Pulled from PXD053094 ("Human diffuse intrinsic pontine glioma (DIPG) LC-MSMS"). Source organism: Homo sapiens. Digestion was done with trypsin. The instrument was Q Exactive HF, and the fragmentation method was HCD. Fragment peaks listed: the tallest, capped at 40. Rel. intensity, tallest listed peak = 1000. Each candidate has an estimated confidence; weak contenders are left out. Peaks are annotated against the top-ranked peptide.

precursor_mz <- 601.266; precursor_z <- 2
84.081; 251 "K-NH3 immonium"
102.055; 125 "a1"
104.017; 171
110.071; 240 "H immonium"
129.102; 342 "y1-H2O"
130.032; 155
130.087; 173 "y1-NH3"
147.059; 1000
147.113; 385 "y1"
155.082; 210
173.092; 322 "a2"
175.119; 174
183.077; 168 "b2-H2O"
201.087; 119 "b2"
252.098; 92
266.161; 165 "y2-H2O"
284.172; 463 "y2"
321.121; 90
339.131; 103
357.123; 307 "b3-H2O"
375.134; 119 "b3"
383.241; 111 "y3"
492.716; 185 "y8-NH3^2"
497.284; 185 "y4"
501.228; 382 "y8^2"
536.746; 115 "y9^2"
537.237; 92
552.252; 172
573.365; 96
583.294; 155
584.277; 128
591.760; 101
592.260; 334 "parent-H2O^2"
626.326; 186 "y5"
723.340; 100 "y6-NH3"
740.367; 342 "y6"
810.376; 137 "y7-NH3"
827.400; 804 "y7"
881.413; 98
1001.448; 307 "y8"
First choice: EAC(pam)SNENVHK
Confidence in the match: confident
Next best: none in contention
Neutral mass: 1200.517 Da | Order taken from the database: none